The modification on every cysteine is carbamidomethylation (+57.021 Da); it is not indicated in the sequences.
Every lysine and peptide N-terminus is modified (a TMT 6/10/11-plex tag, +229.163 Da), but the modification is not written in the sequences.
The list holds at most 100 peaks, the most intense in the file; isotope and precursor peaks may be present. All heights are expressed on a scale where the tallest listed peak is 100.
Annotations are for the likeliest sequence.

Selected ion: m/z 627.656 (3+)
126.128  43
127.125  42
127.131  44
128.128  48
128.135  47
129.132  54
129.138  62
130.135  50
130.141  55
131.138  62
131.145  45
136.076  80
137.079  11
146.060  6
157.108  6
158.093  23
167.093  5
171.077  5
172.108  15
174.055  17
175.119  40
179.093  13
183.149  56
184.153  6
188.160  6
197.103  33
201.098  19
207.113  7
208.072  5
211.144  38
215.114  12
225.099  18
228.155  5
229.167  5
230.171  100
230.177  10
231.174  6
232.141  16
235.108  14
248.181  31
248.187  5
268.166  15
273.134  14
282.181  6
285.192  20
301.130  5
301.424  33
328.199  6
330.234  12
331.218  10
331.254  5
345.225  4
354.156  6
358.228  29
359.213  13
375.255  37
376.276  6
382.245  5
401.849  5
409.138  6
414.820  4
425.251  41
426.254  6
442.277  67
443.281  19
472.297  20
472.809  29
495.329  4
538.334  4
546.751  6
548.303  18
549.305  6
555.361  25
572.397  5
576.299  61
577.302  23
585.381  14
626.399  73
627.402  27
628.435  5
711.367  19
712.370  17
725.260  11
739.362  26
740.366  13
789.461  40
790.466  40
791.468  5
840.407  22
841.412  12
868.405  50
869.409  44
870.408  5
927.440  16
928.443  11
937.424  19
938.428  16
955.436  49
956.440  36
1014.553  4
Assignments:
175.119 y1 +R
232.141 y2 +G
345.225 y3 +L
442.277 y4 +P
555.361 y5 +L
789.461 y7 +YA
358.228 b1 +Q
576.299 b2 +W(+31.99)
739.362 b3 +Y
868.405 b4 +E
955.436 b5 +S
546.751 b6^2 +H
157.108 y1-18
158.093 y1-17
215.114 y2-17
328.199 y3-17
425.251 y4-17
538.334 y5-17
937.424 b5-18
330.234 a1
548.303 a2
711.367 a3
840.407 a4
927.440 a5
183.149 internal-LP-28
197.103 internal-SH-28
207.113 internal-YA-28
211.144 internal-LP
225.099 internal-SH
235.108 internal-YA
268.166 internal-PLG
273.134 internal-HY-28
282.181 internal-ALP
301.130 internal-HY
136.076 Imm-Y
230.171 whole tag
126.128 tag reporter
127.125 tag reporter
127.131 tag reporter
128.128 tag reporter
128.135 tag reporter
129.132 tag reporter
129.138 tag reporter
130.135 tag reporter
130.141 tag reporter
131.138 tag reporter
131.145 tag reporter
137.079 Imm-Y M+1
184.153 internal-LP-28 M+1
231.174 whole tag M+1
426.254 y4-17 M+1
443.281 y4 M+1
549.305 a2 M+1
577.302 b2 M+1
712.370 a3 M+1
740.366 b3 M+1
790.466 y7 M+1
791.468 y7 M+2
841.412 a4 M+1
869.409 b4 M+1
870.408 b4 M+2
928.443 a5 M+1
938.428 b5-18 M+1
956.440 b5 M+1
Shortlist:
1. QW(+31.99)YESHYALPLGR - 90%
Calculated mass: 1879.9420 Da; Cleavages seen: 11 of 12; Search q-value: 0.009; Precursor neutral mass: 1879.946 Da

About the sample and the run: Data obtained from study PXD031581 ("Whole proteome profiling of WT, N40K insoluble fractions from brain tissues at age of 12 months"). The biological material was derived from Mus musculus. Conditions of this sample: run type: fraction series; material: hippocampus; time: 12 months of age; extract: RIPA-insoluble fraction (8 M urea, 2% SDS); tmt mix: wild type and N40K transgenic; fraction: 15. Enzyme used for proteolysis: trypsin. Instrument = Q Exactive HF; fragmentation = HCD.